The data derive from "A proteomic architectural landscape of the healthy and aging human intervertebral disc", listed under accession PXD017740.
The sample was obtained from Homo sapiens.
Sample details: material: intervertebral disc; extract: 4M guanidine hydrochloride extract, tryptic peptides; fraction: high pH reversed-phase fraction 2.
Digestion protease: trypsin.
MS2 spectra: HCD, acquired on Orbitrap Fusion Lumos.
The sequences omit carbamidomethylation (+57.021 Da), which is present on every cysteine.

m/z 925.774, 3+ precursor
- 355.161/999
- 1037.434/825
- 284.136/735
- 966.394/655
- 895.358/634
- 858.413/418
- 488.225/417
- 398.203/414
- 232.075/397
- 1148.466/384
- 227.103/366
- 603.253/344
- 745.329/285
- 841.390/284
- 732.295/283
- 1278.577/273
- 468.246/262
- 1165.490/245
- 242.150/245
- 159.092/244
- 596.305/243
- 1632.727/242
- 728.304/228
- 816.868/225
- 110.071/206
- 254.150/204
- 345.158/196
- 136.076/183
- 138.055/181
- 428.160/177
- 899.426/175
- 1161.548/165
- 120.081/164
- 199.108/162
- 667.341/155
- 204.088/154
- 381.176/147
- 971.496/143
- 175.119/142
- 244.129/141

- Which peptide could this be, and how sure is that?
  * ACLQNSAIIATPEQLQAAYEDGFHQ, 99%

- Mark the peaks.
  110.071 imm. H; 120.081 imm. F; 136.076 imm. Y; 199.108 int(TP); 227.103 int(PE); 232.075 b2; 242.150 int(LQ); 284.136 y2; 345.158 b3; 355.161 int(PEQ); 468.246 int(PEQL); 488.225 y4; 596.305 int(PEQLQ); 603.253 y5; 667.341 int(PEQLQA); 728.304 b7-NH3; 732.295 y6; 745.329 b7; 816.868 y14^2+; 841.390 b8-NH3; 858.413 b8; 895.358 y7; 966.394 y8; 971.496 b9; 1037.434 y9; 1148.466 y10-NH3; 1165.490 y10; 1278.577 y11; 1632.727 y14

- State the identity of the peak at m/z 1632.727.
  m/z 1632.727, ion y14, the last 14 residues (PEQLQAAYEDGFHQ), charge 1+.

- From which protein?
  Aggrecan core protein (ACAN, P16112), residues 174 to 198.

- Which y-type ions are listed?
  y2, y4, y5, y6, y7, y8, y9, y10, y11 and y14.

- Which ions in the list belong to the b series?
  b2, b3, b7, b8 and b9.